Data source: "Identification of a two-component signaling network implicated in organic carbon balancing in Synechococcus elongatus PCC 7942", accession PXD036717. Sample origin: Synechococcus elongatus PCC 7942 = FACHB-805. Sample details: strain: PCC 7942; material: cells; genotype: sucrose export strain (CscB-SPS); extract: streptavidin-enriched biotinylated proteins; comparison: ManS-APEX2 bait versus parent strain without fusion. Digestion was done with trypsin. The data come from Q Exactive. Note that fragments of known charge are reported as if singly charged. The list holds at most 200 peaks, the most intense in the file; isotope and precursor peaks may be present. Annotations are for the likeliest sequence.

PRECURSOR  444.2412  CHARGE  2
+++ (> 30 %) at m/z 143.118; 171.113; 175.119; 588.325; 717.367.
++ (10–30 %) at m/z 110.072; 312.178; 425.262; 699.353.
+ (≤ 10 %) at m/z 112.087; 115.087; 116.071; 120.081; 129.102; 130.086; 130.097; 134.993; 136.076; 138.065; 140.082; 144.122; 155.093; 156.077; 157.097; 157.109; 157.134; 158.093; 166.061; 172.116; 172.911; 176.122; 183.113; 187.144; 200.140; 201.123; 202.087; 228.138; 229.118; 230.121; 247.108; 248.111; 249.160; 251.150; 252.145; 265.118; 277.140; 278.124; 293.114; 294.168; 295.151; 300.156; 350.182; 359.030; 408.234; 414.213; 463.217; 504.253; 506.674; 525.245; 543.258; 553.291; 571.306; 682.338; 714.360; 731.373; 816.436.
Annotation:
  110.072 imm H
  112.087 imm R-NH3
  136.076 imm Y
  143.118 a2
  144.122 a2 13C
  157.109 y1-H2O
  158.093 y1-NH3
  171.113 b2
  172.116 b2 13C
  175.119 y1
  176.122 y1 13C
  201.123 internal-VE-CO
  229.118 internal-VE
  230.121 internal-VE 13C
  251.150 internal-IH
  265.118 internal-EY-CO
  293.114 internal-EY
  294.168 y2-H2O
  295.151 y2-NH3
  300.156 b3
  312.178 y2
  350.182 y5-H2O++
  408.234 y3-NH3
  414.213 internal-YIH
  425.262 y3
  463.217 b4
  543.258 internal-EYIH
  588.325 y4
  699.353 y5-H2O
  717.367 y5
  816.436 y6
Peptide call: AVEYIHR (confidence 99%)
Calculated monoisotopic mass: 886.4661 Da | Error: +2.0 ppm | Bond coverage: 6 of 6 | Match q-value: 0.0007 | Source protein: Phycobiliprotein ApcE (apcE, P28035) | Protein positions: 607-613 | Protein's organism: Synechococcus sp. | Neutral mass: 886.468 Da | Order taken from the database: none